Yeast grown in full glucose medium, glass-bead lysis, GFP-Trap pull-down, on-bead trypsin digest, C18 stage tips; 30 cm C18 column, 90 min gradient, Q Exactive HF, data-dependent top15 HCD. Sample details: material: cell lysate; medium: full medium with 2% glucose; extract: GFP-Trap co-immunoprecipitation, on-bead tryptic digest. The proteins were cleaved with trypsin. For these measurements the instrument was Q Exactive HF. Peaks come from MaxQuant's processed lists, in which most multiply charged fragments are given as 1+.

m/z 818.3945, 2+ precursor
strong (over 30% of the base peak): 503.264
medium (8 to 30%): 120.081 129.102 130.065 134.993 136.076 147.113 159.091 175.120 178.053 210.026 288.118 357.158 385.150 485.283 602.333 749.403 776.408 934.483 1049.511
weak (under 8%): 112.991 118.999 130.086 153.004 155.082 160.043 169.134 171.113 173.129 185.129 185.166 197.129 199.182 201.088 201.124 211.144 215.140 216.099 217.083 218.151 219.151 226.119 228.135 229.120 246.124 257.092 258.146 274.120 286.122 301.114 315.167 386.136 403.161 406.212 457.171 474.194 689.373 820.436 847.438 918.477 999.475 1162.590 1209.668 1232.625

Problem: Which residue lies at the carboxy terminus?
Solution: Residue: lysine (K).

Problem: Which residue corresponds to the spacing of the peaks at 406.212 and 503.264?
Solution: Gap of 97.052 observed, consistent with residue mass 97.053 for proline (P).

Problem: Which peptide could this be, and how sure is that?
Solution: WSEALDNAFVPGMAK, probability 0.99

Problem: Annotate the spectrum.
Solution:
503.264  y5
159.091  imm(W)
129.102  y1-H2O
1049.511  y10
357.158  internal PGMA
120.081  imm(F)
602.333  y6
385.150  b3-H2O
147.113  y1
934.483  y9
749.403  y7
288.118  internal SEA
1162.590  y11
820.436  y8
201.124  y2-NH3
274.120  b2
218.151  y2
130.086  y1-NH3
403.161  b3
406.212  y4
301.114  internal DNA
201.088  internal EA
474.194  b4
286.122  internal PGM
197.129  internal VP
155.082  internal PG
229.120  internal LD
217.083  internal SE
246.124  a2
169.134  internal VP-CO
185.129  internal AL

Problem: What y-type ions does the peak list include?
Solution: y1, y2, y4, y5, y6, y7, y8, y9, y10 and y11.